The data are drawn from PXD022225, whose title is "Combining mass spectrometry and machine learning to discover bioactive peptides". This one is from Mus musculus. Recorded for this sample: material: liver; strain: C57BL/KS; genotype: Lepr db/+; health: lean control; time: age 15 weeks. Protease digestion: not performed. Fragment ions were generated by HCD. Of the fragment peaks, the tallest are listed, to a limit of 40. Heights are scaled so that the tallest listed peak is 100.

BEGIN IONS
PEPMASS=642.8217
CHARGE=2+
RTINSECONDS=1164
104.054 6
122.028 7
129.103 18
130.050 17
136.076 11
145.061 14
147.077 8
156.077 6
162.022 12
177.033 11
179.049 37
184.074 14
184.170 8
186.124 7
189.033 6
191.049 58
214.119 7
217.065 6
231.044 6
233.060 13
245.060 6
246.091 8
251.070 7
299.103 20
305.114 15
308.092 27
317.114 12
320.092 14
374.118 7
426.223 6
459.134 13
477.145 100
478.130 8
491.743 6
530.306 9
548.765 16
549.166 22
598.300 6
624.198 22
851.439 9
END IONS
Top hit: AKDHASIQMNVA (probable)
Precursor mass error: -0.3 ppm
Intensity explained: 8%
Neutral mass: 1283.629 Da
Peak assignments: [(104.05, "imm(M)"), (426.22, "b8^2"), (491.74, "b9^2"), (548.77, "b10^2"), (598.30, "b11^2"), (851.44, "b8")]